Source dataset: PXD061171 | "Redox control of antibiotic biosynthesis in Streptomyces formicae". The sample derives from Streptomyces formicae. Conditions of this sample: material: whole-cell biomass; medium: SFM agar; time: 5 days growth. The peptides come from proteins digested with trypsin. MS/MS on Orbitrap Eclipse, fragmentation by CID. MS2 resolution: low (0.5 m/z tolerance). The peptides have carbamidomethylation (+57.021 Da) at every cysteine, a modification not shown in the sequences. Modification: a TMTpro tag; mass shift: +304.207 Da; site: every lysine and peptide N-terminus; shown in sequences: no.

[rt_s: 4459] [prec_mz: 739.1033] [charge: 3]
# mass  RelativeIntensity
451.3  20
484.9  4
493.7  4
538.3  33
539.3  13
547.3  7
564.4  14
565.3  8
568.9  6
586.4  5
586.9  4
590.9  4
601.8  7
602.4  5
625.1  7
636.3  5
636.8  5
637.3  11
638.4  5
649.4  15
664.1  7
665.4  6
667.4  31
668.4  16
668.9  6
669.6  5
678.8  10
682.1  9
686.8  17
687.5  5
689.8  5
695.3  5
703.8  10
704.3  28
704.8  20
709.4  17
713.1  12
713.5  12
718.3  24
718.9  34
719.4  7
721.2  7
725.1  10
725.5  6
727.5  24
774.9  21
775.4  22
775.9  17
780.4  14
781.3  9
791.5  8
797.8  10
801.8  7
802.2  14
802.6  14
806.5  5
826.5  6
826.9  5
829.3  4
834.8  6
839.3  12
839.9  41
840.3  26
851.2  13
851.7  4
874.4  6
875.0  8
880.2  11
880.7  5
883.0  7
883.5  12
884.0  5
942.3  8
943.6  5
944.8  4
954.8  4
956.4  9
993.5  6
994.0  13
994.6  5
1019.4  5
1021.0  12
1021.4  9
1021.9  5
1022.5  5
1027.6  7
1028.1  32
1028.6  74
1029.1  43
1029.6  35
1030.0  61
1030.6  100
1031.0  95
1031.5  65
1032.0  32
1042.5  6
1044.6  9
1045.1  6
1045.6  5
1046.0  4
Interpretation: SGRPLIGVSTYLESK
Reliability: good, 90%
Molecular formula: C87[13C]14H169N21[15N]4O29
Matched intensity: 18%
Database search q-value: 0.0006
Precursor neutral mass: 2214.288 Da
Order not shown by the fragments: S1-S9
Fragment matches: b13++ (839.9), b11++ (718.9), y2 (538.3), y3 (667.4), b12++ (774.9), y1 (451.3), y3 13C (668.4), y3-H2O (649.4), y4 (780.4), y2 13C (539.3), b10++ (637.3), y4 13C (781.3), y6 (1044.6), y5 (943.6)